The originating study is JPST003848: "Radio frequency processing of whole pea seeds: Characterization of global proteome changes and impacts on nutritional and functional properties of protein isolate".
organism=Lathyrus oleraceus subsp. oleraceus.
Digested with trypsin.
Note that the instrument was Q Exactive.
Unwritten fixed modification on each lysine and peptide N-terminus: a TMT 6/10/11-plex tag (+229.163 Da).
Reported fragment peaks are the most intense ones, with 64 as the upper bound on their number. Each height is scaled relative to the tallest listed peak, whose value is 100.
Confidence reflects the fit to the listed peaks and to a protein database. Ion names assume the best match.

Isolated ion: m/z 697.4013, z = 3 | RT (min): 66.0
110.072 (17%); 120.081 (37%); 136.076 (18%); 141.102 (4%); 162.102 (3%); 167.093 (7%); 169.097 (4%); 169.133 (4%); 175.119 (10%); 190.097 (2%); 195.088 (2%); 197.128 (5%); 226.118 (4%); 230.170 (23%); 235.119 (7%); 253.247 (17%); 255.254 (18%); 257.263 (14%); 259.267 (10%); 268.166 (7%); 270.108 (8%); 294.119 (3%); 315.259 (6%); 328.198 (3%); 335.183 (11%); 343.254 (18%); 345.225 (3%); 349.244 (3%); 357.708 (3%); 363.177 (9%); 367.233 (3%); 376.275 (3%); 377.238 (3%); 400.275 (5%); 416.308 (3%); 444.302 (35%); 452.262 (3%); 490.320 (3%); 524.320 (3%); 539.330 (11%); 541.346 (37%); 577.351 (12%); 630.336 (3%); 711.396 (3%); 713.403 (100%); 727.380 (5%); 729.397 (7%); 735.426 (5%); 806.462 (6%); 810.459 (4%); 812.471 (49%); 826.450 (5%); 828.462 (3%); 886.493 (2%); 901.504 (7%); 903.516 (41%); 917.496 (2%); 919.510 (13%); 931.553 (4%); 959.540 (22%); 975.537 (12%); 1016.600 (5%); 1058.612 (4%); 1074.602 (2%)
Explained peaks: nothing assigned
Possible identities: no confident match
Precursor neutral mass: 2089.182 Da